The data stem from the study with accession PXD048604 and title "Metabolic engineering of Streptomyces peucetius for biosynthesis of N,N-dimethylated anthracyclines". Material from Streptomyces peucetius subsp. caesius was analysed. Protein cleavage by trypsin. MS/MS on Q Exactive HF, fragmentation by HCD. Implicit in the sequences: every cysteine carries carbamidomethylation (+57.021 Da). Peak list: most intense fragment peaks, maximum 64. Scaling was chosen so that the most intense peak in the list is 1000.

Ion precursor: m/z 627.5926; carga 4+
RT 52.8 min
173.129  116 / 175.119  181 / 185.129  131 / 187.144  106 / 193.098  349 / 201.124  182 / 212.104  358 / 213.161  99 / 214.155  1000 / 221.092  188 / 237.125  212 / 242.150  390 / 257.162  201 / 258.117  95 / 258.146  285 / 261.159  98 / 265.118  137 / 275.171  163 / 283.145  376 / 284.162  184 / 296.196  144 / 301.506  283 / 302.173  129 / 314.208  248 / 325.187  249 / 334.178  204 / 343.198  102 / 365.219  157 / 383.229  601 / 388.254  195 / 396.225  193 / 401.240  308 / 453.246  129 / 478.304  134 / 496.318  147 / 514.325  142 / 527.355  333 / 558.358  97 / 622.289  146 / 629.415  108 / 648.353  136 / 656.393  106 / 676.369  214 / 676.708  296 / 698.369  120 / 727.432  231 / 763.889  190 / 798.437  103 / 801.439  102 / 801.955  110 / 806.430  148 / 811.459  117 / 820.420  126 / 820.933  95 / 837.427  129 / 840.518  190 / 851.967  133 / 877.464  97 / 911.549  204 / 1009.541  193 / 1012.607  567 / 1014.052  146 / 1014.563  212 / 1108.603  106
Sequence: IGYFPNLTHATALVGHQEGIIQK [90%]
Elemental formula: C115H179N31O32
Calculated monoisotopic mass: 2506.3332 Da
Mass error: +3.2 ppm
Share of listed intensity explained: 19%
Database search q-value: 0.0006
Measured neutral mass: 2506.341 Da
Residues whose order the peaks leave open: I1-Y3, P5-L7, H9-L13, G15-E18, G19-I20, Q22-K23
Ions assigned:
257.162	y(2)-H2O
258.146	y(2)-NH3
275.171	y(2)
334.178	b(3)
388.254	y(3)
558.358	y(5)
676.369	y(19)+++
676.708	y(19)+++ iso1
798.437	y(7)-NH3
801.439	y(15)++
851.967	y(16)++
1009.541	y(9)
1014.052	y(19)++
1108.603	y(10)